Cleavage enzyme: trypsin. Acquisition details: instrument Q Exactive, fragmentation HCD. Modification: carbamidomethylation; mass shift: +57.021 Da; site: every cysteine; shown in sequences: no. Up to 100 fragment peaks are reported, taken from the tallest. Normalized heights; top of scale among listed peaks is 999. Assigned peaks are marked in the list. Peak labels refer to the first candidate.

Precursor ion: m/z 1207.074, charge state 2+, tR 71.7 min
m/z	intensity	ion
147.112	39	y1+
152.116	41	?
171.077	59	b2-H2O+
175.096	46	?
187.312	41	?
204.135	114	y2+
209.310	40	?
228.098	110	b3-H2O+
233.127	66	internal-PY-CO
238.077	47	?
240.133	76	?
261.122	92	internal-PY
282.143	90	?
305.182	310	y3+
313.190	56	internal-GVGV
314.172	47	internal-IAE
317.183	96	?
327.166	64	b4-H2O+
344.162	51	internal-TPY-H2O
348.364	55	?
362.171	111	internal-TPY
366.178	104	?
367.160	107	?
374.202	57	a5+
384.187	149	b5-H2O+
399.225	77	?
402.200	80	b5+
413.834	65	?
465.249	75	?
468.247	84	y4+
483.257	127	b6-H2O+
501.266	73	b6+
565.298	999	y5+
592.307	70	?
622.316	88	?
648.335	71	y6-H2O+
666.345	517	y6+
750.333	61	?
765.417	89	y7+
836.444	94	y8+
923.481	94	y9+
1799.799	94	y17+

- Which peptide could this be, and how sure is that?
  STGVGVIAECAANMESAVTPYTGK
Assignment confidence: 99%

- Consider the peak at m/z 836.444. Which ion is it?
  m/z 836.444 is labelled y8+, which refers to the last 8 residues (AVTPYTGK), charge 1+.

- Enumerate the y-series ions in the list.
  y1, y2, y3, y4, y5, y6, y7, y8, y9 and y17.